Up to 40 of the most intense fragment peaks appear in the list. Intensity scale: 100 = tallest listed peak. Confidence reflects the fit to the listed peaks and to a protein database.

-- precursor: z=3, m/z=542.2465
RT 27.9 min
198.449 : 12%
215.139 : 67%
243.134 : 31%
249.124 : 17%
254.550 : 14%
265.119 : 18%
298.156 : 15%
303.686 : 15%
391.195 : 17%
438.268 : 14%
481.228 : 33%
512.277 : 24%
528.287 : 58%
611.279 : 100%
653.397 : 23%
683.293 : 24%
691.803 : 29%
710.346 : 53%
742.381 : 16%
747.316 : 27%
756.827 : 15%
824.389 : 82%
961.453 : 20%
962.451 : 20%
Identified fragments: y(3) +SER (391.195); y(5) +GY (611.279); y(6) +V (710.346); y(7) +N (824.389); y(8) +H (961.453); y(8)²⁺ (481.228); y(11)²⁺ +EYE (691.803); b(2) +LE (243.134); y(11)-NH3²⁺ (683.293); y(12)-H2O²⁺ (747.316); a(2) (215.139); y(8)+i (962.451)
Ranking:
  LEEYEHNVGYSER - 99%
PTMs: none | Elemental formula: C70H101N19O26 | Calculated monoisotopic mass: 1623.7165 Da | Share of listed intensity explained: 68% | Bond coverage: 6 of 12 | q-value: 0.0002 | Observed mass: 1623.718 Da | Order taken from the database: L1-E2, E3-E5, G9-Y10, S11-R13

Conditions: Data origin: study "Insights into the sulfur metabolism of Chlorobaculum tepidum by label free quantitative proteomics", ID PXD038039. In terms of species, the sample is from Chlorobaculum tepidum TLS. The sample: material: extracellular sulfur globules; time: 40 hours post incubation. Digestion was done with trypsin. MS2 fragmentation method: HCD.